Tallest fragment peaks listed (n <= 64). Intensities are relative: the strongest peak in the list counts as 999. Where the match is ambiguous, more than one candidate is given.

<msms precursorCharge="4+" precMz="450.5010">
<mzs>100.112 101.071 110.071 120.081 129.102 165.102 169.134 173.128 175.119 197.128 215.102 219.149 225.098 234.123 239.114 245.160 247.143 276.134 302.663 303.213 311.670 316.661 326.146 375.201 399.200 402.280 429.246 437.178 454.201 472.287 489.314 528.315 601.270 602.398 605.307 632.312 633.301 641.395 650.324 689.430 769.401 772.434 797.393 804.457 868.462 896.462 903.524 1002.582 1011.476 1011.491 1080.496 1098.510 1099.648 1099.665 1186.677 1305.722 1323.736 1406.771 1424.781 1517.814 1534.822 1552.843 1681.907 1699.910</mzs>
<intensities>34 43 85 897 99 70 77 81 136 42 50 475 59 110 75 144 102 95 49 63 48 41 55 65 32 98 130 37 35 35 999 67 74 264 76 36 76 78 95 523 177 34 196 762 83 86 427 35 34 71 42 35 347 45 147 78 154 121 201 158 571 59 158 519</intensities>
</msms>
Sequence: VFQTHSPVVDSISVKR
Est. probability: 0.99
Other possibilities: none
Modifications: none
Precursor mass error: +0.6 ppm
Intensity explained: 84%
Backbone bonds with an ion: 15 of 15
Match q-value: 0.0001
Protein: Large ribosomal subunit protein bL19 (rplS, P0A7K8)
Residues: 73-88
Precursor neutral mass: 1797.975 Da
Residues whose order the peaks leave open: none
Annotation: 489.31 -> y4, 120.08 -> imm. F, 804.46 -> y7, 1534.82 -> y14-18, 689.43 -> y6, 1699.91 -> y15, 219.15 -> a2, 903.52 -> y8, 1099.65 -> y10, 602.40 -> y5, 1424.78 -> y13, 797.39 -> b7, 769.40 -> a7, 1681.91 -> y15-18, 1323.74 -> y12, 1186.68 -> y11, 245.16 -> y4^2+, 175.12 -> y1, 1406.77 -> y13-18, 247.14 -> b2, 402.28 -> y3, 276.13 -> int FQ, 896.46 -> b8, 110.07 -> imm. H, 868.46 -> a8, 1305.72 -> y12-18, 169.13 -> int PV-28, 239.11 -> int TH, 375.20 -> b3, 303.21 -> y2, 1552.84 -> y14, 225.10 -> int HS, 326.15 -> int THS, 215.10 -> int VD, 101.07 -> imm. Q, 197.13 -> int PV, 472.29 -> y4-17, 454.20 -> int QTHS, 399.20 -> b7^2+

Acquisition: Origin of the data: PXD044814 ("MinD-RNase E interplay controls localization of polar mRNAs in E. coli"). Source organism: Escherichia coli. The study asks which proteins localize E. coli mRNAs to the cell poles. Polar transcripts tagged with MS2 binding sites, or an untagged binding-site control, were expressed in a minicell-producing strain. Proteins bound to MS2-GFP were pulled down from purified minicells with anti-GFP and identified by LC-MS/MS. Experimental condition: strain: chi1488 (minicell-producing); material: minicells (cell poles); extract: anti-GFP pull-down of MS2-GFP-bound RNA, on-bead tryptic digest. Proteolysis was carried out with trypsin. Instrument used: Q Exactive Plus. Charge deconvolution was applied to those fragments whose charge was readable.